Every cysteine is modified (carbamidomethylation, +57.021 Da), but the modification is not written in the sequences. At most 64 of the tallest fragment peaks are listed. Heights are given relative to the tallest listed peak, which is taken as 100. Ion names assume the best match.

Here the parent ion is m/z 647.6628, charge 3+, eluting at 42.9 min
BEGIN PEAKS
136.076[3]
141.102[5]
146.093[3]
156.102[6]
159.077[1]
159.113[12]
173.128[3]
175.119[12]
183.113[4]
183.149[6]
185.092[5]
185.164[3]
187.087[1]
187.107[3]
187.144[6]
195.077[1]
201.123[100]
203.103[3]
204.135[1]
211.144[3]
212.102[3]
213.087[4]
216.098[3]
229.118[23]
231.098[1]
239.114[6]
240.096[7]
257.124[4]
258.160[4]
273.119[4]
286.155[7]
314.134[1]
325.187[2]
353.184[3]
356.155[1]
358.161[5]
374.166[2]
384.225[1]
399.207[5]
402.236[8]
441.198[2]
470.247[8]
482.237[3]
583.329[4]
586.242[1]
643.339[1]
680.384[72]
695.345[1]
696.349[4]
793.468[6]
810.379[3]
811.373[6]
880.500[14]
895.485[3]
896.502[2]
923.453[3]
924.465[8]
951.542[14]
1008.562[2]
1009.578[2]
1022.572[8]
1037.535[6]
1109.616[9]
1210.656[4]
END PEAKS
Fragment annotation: 175.119 y_1 +R, 399.207 y_3 +SH, 470.247 y_4 +A, 583.329 y_5 +L, 680.384 y_6 +P, 793.468 y_7 +I, 880.500 y_8 +S, 951.542 y_9 +A, 1022.572 y_10 +A, 1109.616 y_11 +S, 1210.656 y_12 +T, 229.118 b_2 +DI, 358.161 b_3 +E, 441.198 b_4-H2O, 201.123 a_2, 159.077 int. TG, 183.149 int. IP-CO, 185.092 int. TT-H2O, 203.103 int. TT, 211.144 int. IP, 213.087 int. ET-H2O, 216.098 int. NT, 231.098 int. ET, 273.119 int. TGN, 374.166 int. TTGN
Best hit: DIETTGNTSAASIPLASHR
Certainty: 99%
Modified residues: none
Elemental formula: C80H133N25O31
Precursor mass error: +3.4 ppm
Explained intensity: 69%
Bonds covered: 13 of 18
Likely interfering peptide: QQILDNVSGYR [z=2] - 257.124 b_2, 482.237 y_4, 695.345 y_6, 810.379 y_7, 923.453 y_8

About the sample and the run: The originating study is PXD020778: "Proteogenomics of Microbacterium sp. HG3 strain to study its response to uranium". The sample originates from Microbacterium sp. The sample: strain: HG3. Proteins were cut into peptides with trypsin. Measurements were performed with Q Exactive HF as the instrument.